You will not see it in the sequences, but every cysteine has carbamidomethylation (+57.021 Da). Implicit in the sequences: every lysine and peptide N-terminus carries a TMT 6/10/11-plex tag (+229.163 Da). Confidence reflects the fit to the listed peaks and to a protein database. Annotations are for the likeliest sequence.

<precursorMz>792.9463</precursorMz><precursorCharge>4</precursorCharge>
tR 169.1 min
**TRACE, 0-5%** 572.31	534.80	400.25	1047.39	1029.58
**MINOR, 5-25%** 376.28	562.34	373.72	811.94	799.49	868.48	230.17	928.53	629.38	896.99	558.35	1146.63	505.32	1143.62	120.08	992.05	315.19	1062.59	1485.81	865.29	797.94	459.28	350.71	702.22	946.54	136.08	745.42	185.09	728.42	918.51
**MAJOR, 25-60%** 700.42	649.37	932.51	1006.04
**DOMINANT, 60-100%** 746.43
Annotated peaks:
- 746.43: y5
- 700.42: b5
- 649.37: y4
- 932.51: b17(2+)
- 1006.04: b18(2+)
- 376.28: y1
- 562.34: y3
- 373.72: y5(2+)
- 811.94: b14(2+)
- 799.49: b6
- 868.48: b15(2+)
- 230.17: tag ion
- 928.53: b7
- 629.38: b4
- 896.99: b16(2+)
- 558.35: b3
- 1146.63: b21-H2O(2+)
- 505.32: y2
- 1143.62: b10
- 120.08: imm. F
- 1062.59: b19(2+)
- 1485.81: b13
- 459.28: b2
- 946.54: y7
- 185.09: int PS
- 728.42: y5-H2O
- 1029.58: b8
Best candidate: TQVAAVETGGITQHIGAFLVSLPSGEK
Estimated probability: 0.99
Alternatives: -
Theoretical neutral mass: 3167.7596 Da
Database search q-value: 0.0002
Source protein: Translation initiation factor IF-2, mitochondrial (MTIF2, P46199)
Protein positions: 203-229
Species: Homo sapiens
Neutral mass: 3167.756 Da
Stretches of unproven order: T1-Q2, I11-Q13, S21-L22

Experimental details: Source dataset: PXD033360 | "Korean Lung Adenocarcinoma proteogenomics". The specimen is from Homo sapiens. Sample details: material: lung tissue; clinical group: never-smoker lung adenocarcinoma without EGFR or ALK alteration; extract: tryptic peptides, high-pH reversed-phase fraction, global proteome; fraction: 16. Digest: trypsin. These are HCD spectra acquired on Q Exactive.